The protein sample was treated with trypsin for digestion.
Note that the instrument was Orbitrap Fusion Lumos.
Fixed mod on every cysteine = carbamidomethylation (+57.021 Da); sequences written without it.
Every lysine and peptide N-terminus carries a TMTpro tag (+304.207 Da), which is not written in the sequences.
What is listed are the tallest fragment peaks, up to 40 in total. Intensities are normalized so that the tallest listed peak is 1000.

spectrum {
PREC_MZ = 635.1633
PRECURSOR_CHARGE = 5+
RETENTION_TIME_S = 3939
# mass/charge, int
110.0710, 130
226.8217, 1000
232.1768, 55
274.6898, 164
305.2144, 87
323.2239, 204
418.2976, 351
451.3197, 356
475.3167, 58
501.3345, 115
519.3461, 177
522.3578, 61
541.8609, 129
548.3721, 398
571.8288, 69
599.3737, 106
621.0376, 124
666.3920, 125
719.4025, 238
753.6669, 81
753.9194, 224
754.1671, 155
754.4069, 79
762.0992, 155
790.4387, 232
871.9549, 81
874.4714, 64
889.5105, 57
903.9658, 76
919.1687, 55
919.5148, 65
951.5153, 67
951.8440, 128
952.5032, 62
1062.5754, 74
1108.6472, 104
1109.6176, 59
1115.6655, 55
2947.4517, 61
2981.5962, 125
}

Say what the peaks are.
ion	m/z
y1 +K	451.3197
y4 2+ +QAK	541.8609
y5 2+ +D	599.3737
y9 3+	666.3920
b1 +L	418.2976
b3 +WD	719.4025
b4 +A	790.4387
b5 +V	889.5105
Imm-H	110.0710
intact tag	305.2144

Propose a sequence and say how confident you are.
LWDAVTGQHDKDDQAKK (98%)

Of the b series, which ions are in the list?
b1, b3, b4 and b5.

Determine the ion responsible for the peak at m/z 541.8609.
m/z 541.8609: y4 2+, the last 4 residues (QAKK), charge 2+.

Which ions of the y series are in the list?
y1, y4, y5 and y9.